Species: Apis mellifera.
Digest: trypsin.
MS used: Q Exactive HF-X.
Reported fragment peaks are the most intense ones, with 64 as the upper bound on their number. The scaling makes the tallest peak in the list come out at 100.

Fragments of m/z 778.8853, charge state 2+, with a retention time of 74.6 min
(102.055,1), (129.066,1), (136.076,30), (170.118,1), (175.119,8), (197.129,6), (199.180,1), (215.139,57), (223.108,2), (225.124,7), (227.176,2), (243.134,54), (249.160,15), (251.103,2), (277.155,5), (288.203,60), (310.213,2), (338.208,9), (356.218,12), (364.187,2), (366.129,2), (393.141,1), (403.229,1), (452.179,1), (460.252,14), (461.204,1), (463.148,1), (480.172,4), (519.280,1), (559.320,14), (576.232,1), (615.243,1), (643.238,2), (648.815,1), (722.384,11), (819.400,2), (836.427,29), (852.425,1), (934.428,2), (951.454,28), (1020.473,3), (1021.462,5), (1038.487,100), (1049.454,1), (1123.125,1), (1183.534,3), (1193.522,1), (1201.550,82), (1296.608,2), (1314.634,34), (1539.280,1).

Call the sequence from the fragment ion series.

A neutral mass of 1555.756 Da follows from the precursor at m/z 778.8853 with charge 2+.

Reading from the C-terminal end, the y series starts at water plus a proton (19.018):
y1 175.119: +156.101 = R
y2 288.203: +113.084 = L/I
y3 403.229: +115.026 = D
y4 460.252: +57.023 = G
y5 559.320: +99.068 = V
y6 722.384: +163.064 = Y
y7 836.427: +114.043 = N
y8 951.454: +115.027 = D
y9 1038.487: +87.033 = S
y10 1201.550: +163.063 = Y
y11 1314.634: +113.084 = L/I
Difference between MH+ and the last y ion: 242.13 = a mass that would fit E + L/I, or K + N

Take a proton (1.007) as the start and read the b series from the N-terminus:
b2 243.134: +242.127 = a mass that would fit E + L/I, or K + N
b3 356.218: +113.084 = L/I
b4 519.280: +163.062 = Y

From these steps alone: [242.127]LYSDNYVGDLR. Read L as L or I.

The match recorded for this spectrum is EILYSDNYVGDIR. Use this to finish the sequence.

242.127: EI, 242.127 by calculation
Peptide mass: 1555.752 Da (calculated).

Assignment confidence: secure, 99%
Peak identities: a1 = 102.055 | Imm-Y = 136.076 | y1 = 175.119 | internal IL-CO = 199.180 | a2 = 215.139 | internal YS-CO = 223.108 | b2-H2O = 225.124 | internal IL = 227.176 | b2 = 243.134 | internal LY-CO = 249.160 | internal YS = 251.103 | internal LY = 277.155 | y2 = 288.203 | b3-H2O = 338.208 | b3 = 356.218 | internal LYS = 364.187 | internal YSD = 366.129 | internal DNY = 393.141 | y3 = 403.229 | y4 = 460.252 | internal YSDN = 480.172 | b4 = 519.280 | y5 = 559.320 | y11-H2O++ = 648.815 | y6 = 722.384 | y7-NH3 = 819.400 | y7 = 836.427 | y8-NH3 = 934.428 | y8 = 951.454 | y9-H2O = 1020.473 | y9-NH3 = 1021.462 | y9 = 1038.487 | y10-H2O = 1183.534 | y10 = 1201.550 | y11 = 1314.634